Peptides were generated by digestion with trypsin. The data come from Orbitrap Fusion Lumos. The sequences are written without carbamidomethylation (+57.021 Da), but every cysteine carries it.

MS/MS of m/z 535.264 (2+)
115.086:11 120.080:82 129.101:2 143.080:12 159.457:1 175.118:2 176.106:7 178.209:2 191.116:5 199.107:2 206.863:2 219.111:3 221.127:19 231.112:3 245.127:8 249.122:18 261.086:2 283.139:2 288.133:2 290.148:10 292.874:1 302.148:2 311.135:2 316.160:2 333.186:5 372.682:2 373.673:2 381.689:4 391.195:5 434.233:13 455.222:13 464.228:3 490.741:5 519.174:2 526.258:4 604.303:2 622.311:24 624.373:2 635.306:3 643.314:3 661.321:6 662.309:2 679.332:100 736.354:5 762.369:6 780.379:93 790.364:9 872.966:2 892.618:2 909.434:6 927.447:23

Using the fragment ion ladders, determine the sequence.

In neutral form, the 2+ precursor at m/z 535.264 has a mass of 1068.513 Da.

In the y series, reading runs from the C-terminus and begins at water plus a proton (19.018):
y1 175.118: +156.100 = R
y3 333.186: +158.068 = a gap, perhaps A + S, or G + T
y4 434.233: +101.047 = T
y6 622.311: +188.078 = a gap, perhaps G + M, or S + T
y7 679.332: +57.021 = G
y8 780.379: +101.047 = T
y9 927.447: +147.068 = F
What is left from the last y ion to MH+: 142.07 = a mass that would fit A + A

b fragments, read from the N-terminus, starting with one proton (1.007):
b2 143.080: +142.073 = a mass that would fit A + A
b3 290.148: +147.068 = F
b4 391.195: +101.047 = T

Partial sequence: [gap 142.073]FTG[gap 188.078]T[gap 158.068]R.

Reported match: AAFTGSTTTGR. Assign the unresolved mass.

142.073: AA, 142.074 by calculation
188.078: ST, 188.080 by calculation
158.068: TG, 158.069 by calculation
The peptide's calculated mass is 1068.520 Da.

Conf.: near certain, 99%
Explained peaks: {"175.118": "y(1)", "333.186": "y(3)", "434.233": "y(4)", "622.311": "y(6)", "679.332": "y(7)", "780.379": "y(8)", "927.447": "y(9)", "464.228": "y(9)^2", "143.080": "b(2)", "290.148": "b(3)", "391.195": "b(4)", "316.160": "y(3)-NH3", "604.303": "y(6)-H2O", "661.321": "y(7)-H2O", "662.309": "y(7)-NH3", "762.369": "y(8)-H2O", "381.689": "y(8)-H2O^2", "909.434": "y(9)-H2O", "455.222": "y(9)-H2O^2", "490.741": "y(10)-H2O^2", "115.086": "a(2)", "526.258": "p-H2O^2", "191.116": "int AF-CO", "219.111": "int AF", "221.127": "int FT-CO", "231.112": "int FT-H2O", "249.122": "int FT", "120.080": "F immonium"}